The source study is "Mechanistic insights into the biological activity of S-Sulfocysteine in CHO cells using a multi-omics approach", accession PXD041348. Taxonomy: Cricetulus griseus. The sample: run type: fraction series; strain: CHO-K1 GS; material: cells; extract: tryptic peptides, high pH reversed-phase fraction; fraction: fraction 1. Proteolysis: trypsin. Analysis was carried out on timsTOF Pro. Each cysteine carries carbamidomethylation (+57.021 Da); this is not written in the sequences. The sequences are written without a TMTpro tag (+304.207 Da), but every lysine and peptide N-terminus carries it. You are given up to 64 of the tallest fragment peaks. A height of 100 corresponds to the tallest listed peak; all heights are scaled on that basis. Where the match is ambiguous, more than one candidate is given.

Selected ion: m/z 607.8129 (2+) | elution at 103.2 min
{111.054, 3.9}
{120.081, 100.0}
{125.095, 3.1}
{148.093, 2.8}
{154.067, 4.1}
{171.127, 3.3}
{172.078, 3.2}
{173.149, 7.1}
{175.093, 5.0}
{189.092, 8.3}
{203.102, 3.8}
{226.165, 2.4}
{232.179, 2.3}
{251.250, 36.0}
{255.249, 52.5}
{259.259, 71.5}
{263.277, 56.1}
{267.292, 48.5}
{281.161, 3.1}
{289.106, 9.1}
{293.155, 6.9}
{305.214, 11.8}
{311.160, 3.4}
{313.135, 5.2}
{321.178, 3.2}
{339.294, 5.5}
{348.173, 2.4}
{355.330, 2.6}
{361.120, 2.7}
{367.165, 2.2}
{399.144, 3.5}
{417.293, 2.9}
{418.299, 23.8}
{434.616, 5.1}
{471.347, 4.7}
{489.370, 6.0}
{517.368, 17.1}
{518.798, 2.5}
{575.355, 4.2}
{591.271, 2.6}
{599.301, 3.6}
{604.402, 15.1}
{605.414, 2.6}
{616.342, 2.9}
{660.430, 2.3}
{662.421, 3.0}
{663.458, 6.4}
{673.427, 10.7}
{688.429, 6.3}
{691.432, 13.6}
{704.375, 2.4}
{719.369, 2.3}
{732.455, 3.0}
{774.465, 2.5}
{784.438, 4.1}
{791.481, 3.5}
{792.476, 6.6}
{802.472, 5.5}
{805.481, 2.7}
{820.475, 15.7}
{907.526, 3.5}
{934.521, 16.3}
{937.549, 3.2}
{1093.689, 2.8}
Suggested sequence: LVSSENFD, probability 98%
Molecular formula: C47[13C]7H84N10[15N]2O19 | Theoretical neutral mass: 1213.6151 Da | Precursor mass error: -3.2 ppm | Share of listed intensity explained: 36% | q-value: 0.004 | Source protein: Fatty acid binding protein 4, adipocyte (Fabp4, G3I4E8) | Protein positions: 11-18 | Organism: Cricetulus griseus | Observed mass: 1213.611 Da | Order not fixed by the main ion series: F7-D8
Explained peaks: 120.081 immonium F, 305.214 cleaved tag, 418.299 b1+, 489.370 a2+, 517.368 b2+, 599.301 precursor-NH3++, 604.402 b3+, 673.427 b4-H2O+, 691.432 b4+, 792.476 a5+, 802.472 b5-H2O+, 820.475 b5+, 934.521 b6+